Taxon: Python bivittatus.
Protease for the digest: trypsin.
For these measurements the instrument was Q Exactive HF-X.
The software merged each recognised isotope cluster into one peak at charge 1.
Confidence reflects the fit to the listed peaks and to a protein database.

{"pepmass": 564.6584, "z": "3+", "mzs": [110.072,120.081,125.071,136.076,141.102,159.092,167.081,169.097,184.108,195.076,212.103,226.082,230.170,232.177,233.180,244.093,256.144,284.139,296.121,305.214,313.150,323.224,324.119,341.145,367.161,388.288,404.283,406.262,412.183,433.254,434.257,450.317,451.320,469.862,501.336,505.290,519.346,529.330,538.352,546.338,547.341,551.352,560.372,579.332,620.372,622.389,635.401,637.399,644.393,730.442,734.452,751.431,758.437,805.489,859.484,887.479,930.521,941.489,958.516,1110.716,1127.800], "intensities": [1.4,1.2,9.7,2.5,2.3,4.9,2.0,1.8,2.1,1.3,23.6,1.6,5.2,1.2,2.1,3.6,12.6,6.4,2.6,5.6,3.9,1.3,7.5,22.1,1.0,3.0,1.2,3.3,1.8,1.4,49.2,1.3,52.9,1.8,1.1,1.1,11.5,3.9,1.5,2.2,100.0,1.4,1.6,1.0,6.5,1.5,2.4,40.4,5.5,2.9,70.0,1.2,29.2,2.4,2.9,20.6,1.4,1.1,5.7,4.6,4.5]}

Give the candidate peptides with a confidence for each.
{"(tmtpro)-EIPNEAPWK(tmtpro)": 0.99}

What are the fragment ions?
141.102 [internal-AP-CO], 159.092 [imm W], 169.097 [internal-AP], 184.108 [internal-PN-CO], 212.103 [internal-PN], 226.082 [internal-NE-H2O], 244.093 [internal-NE], 256.144 [internal-PW-CO], 284.139 [internal-PW], 305.214 [intact tag], 341.145 [internal-PNE], 406.262 [a1], 412.183 [internal-PNEA], 434.257 [b1], 451.320 [y1], 519.346 [a2], 529.330 [b2-H2O], 547.341 [b2], 620.372 [y2-NH3], 637.399 [y2], 644.393 [b3], 730.442 [a4], 734.452 [y3], 758.437 [b4], 805.489 [y4], 859.484 [a5], 887.479 [b5], 930.521 [a6], 941.489 [b6-NH3], 958.516 [b6]

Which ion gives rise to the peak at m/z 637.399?
That peak, m/z 637.399, is y2: the last 2 residues (WK), charge 1+.